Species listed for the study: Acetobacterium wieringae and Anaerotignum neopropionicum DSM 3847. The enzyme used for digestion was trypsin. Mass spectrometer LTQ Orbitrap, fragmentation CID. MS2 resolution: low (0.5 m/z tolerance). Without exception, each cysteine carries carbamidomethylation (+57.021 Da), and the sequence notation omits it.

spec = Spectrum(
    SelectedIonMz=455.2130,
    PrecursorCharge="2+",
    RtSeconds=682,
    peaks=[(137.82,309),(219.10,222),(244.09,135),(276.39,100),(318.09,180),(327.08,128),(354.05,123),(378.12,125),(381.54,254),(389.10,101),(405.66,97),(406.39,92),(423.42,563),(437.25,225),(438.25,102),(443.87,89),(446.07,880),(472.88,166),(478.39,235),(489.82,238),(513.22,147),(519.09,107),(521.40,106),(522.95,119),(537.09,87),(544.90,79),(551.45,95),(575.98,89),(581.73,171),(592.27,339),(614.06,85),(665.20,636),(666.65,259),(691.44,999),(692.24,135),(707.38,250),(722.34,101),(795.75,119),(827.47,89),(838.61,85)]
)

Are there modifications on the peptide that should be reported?
Yes - oxidation on M2.

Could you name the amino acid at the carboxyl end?
That is lysine (K).

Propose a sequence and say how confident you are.
AM(ox)VACVDK, 0.98

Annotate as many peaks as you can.
219.10 → b2
244.09 → y2-H2O
318.09 → b3
389.10 → b4
446.07 → precursor-H2O²⁺
521.40 → y4
592.27 → y5
691.44 → y6
692.24 → y6+i
838.61 → y7

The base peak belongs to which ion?
The ion y6 gives the peak at m/z 691.44; it corresponds to the last 6 residues (VACVDK), charge 1+.

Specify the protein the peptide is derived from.
Hydroxylamine reductase (hcp_1, A0A1F2PKQ6, Acetobacterium wieringae), residues 81 to 88; it is shared, with other genes numbering 1.

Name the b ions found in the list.
b2, b3 and b4.

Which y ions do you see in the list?
y4, y5, y6 and y7.